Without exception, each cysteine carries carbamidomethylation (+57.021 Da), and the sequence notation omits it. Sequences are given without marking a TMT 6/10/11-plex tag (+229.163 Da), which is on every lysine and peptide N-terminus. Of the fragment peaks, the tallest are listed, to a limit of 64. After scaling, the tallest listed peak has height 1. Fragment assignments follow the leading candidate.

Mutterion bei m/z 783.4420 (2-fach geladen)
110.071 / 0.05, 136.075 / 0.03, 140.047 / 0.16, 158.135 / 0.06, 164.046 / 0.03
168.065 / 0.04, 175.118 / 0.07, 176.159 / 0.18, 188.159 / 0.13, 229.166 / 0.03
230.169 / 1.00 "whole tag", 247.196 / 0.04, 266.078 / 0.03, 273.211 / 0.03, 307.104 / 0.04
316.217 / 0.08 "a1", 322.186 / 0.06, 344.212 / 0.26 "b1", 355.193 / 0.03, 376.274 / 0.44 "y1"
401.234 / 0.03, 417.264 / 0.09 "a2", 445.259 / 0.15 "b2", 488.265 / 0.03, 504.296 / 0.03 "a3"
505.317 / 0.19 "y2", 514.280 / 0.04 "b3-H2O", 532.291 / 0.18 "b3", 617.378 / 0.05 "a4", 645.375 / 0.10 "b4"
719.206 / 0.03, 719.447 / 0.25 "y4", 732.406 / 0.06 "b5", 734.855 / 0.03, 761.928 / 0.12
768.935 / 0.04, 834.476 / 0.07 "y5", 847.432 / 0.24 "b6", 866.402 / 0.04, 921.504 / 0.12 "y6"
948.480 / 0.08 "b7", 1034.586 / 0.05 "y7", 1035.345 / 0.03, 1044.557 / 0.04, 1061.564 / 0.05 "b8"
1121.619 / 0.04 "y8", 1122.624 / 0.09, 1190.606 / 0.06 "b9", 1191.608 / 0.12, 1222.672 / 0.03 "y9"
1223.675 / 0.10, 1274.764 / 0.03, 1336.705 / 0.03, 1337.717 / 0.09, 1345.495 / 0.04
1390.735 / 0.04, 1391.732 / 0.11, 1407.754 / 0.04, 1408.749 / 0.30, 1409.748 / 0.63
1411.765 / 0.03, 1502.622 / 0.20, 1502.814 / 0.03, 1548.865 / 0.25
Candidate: NTSLSDTIEK
Probability: 99%
PTMs: only the fixed ones
Theoretical neutral mass: 1564.8714 Da
Explained intensity: 51%
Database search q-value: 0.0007
Protein match: Vacuolar protein sorting-associated protein 16 homolog (NEMVEDRAFT_v1g228040, A7RHU4)
Position in protein: 671-680
Taxon: Nematostella vectensis
Measured neutral mass: 1564.869 Da

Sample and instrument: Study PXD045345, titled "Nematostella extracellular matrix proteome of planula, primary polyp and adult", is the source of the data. Organism(s): Nematostella vectensis. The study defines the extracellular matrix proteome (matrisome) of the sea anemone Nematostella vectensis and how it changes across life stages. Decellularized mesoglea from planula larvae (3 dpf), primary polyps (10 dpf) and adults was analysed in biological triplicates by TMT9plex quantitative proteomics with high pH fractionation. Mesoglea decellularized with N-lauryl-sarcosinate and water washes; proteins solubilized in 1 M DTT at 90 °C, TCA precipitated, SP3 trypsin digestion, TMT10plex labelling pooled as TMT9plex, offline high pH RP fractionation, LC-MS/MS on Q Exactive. Conditions of this sample: material: decellularized mesoglea (extracellular matrix). Peptides were generated by digestion with trypsin. Data acquired on Q Exactive.